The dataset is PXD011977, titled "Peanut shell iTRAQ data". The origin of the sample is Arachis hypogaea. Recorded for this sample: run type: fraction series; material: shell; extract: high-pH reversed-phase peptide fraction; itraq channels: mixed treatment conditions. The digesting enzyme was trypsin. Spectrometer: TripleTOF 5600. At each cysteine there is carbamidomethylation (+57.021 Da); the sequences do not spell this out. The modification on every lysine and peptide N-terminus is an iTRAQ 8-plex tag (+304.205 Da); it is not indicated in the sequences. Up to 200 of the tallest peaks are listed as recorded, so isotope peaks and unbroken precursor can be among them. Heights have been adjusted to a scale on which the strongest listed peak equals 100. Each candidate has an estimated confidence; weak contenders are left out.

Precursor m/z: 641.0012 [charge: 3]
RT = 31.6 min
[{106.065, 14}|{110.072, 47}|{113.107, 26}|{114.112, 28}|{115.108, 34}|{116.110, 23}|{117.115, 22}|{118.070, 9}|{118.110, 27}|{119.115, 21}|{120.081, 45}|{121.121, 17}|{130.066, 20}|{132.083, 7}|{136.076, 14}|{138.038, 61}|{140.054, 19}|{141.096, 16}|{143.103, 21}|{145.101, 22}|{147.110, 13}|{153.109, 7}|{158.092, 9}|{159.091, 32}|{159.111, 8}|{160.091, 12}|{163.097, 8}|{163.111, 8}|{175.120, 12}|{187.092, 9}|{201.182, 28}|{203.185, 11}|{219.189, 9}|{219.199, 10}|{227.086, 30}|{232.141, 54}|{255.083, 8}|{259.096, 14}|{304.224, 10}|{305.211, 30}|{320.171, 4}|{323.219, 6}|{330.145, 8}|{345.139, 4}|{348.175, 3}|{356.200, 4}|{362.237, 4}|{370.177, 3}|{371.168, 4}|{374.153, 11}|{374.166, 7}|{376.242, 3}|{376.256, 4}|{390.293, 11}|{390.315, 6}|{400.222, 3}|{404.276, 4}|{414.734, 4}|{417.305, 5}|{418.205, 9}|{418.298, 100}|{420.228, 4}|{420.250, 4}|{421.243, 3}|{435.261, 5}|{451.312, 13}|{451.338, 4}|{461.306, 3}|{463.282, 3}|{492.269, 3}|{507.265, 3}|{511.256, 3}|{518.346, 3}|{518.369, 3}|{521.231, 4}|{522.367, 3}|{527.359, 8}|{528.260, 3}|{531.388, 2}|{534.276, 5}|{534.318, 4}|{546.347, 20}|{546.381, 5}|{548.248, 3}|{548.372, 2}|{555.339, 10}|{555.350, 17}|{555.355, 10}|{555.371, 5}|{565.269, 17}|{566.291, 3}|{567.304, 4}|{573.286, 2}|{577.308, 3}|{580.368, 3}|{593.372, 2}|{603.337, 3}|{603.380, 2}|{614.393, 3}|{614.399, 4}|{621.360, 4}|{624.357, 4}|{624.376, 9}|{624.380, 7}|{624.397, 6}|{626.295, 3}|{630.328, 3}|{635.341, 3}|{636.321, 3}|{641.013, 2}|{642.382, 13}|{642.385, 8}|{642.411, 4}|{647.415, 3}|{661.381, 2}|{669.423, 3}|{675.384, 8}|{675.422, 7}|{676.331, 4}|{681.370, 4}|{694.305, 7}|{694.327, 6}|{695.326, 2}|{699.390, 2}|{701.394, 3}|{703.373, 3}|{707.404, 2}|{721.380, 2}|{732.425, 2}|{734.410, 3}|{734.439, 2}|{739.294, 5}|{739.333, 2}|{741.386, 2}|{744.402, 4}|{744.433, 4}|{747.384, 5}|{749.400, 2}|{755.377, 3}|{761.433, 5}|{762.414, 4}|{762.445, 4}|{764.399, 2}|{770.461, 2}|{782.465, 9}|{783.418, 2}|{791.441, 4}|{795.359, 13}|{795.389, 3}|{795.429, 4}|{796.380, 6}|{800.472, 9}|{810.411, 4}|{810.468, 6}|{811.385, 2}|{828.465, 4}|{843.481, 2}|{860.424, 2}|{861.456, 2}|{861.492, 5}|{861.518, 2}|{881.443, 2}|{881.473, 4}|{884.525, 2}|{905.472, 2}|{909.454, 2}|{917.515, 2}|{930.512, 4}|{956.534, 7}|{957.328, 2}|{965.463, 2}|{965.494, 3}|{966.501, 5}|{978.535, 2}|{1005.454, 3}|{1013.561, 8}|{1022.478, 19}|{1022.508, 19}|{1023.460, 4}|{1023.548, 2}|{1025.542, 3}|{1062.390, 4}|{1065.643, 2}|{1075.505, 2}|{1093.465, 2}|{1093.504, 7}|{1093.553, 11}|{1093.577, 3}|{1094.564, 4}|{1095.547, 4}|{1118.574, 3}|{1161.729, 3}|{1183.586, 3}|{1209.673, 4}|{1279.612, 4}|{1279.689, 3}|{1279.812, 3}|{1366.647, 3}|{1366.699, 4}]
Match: LHSWAGGLTEFADGR (99%)
PTMs: only the fixed ones
Calculated monoisotopic mass: 1919.9797 Da
Precursor mass error: +1.1 ppm
Intensity explained: 39%
Bonds covered: 13 of 14
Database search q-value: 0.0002
Neutral mass: 1919.982 Da
Residues whose order the peaks leave open: A12-D13
Interpreted peaks: 418.298 = b1+, 232.141 = y2+, 110.072 = imm H, 115.108 = tag reporter, 159.091 = imm W, 305.211 = intact tag, 114.112 = tag reporter, 118.110 = tag reporter, 113.107 = tag reporter, 116.110 = tag reporter, 117.115 = tag reporter, 119.115 = tag reporter, 1022.478 = y10+, 565.269 = y5+, 121.121 = tag reporter, 795.359 = y7+, 175.120 = y1+, 555.355 = b2+, 418.205 = y4+, 158.092 = y1-NH3+, 800.472 = a4+, 624.376 = b3-H2O+, 330.145 = y3-NH3+, 527.359 = a2+, 1013.561 = b7+, 694.305 = y6+, 956.534 = b6+, 810.468 = b4-H2O+, 1279.612 = y12+, 828.465 = b4+, 1209.673 = b9-H2O+, 614.399 = a3+, 414.734 = b4++, 548.248 = y5-NH3+, 1366.647 = y13+, 1005.454 = y10-NH3+, 1075.505 = y11-H2O+, 965.463 = y9+